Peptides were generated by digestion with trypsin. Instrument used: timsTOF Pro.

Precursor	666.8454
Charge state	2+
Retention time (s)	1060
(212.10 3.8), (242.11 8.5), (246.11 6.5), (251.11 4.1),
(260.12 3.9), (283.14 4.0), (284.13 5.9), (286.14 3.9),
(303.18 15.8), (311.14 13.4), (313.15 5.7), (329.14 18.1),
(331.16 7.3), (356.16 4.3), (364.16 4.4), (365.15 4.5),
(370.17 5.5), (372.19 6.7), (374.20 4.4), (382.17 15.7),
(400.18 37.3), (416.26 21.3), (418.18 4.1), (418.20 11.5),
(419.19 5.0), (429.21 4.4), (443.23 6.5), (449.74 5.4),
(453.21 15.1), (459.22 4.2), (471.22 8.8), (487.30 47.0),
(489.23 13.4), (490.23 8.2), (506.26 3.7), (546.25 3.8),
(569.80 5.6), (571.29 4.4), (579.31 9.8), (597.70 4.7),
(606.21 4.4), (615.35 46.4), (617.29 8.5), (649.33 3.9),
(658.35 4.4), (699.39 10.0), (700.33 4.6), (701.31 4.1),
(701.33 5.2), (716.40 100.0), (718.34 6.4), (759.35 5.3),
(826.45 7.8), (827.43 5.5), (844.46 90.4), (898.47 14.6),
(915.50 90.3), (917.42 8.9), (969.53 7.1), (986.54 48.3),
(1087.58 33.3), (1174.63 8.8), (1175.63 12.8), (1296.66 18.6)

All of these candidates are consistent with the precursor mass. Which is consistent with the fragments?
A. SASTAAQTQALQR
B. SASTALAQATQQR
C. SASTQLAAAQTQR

Choice A, SASTAAQTQALQR.

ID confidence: 99%
Peak assignments:
ion	m/z
y2 +QR	303.18
y3 +L	416.26
y4 +A	487.30
y5 +Q	615.35
y6 +T	716.40
y7 +Q	844.46
y8 +A	915.50
y9 +A	986.54
y10 +T	1087.58
y11 +S	1174.63
b3 +SAS	246.11
b5 +TA	418.20
b6 +A	489.23
b7 +Q	617.29
b8 +T	718.34
b10 +QA	917.42
y6-NH3	699.39
y7-H2O	826.45
y7-NH3	827.43
y8-NH3	898.47
y8-NH3^2+	449.74
y9-NH3	969.53
y11-NH3^2+	579.31
b4-H2O	329.14
b5-H2O	400.18
b6-H2O	471.22
b8-H2O	700.33
b8-NH3	701.31
p-NH3^2+	658.35
internal ASTA	331.16
internal AQTQ	429.21